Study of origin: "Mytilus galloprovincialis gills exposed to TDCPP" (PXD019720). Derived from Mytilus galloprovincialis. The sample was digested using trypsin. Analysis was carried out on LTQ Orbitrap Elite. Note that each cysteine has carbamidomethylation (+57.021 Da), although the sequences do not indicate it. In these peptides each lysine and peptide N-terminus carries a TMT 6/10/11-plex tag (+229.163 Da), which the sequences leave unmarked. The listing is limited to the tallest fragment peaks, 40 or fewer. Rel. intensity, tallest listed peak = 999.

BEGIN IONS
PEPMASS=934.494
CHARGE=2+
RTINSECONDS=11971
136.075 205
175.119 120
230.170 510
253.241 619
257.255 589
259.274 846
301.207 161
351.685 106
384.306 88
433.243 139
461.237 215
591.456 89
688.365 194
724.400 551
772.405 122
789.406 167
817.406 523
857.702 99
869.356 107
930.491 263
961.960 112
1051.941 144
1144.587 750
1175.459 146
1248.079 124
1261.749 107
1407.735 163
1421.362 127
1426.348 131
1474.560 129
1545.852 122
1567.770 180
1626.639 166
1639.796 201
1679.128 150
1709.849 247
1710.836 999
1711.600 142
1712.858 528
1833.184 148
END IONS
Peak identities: 175.12: y1 +R | 724.40: y6 | 1407.74: y12 | 1567.77: y13 +C | 301.21: b1 +A | 461.24: b2 +C | 688.37: b4 +LN | 817.41: b5 +E | 930.49: b6 +L | 1144.59: b8 +VD | 433.24: a2 | 136.08: Imm-Y | 230.17: cleaved tag
Likeliest peptide: ACLNELVDYITATR
P(correct): 0.99
Not ruled out: none
Calculated monoisotopic mass: 1866.9712 Da; Share of listed intensity explained: 38%; Bonds covered: 7 of 13; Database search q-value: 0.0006; From protein: Serine/threonine-protein phosphatase 2A regulatory subunit B (MGAL_10B047844, A0A8B6FBA1); Protein positions: 87-100; Organism: Mytilus galloprovincialis; Measured neutral mass: 1866.973 Da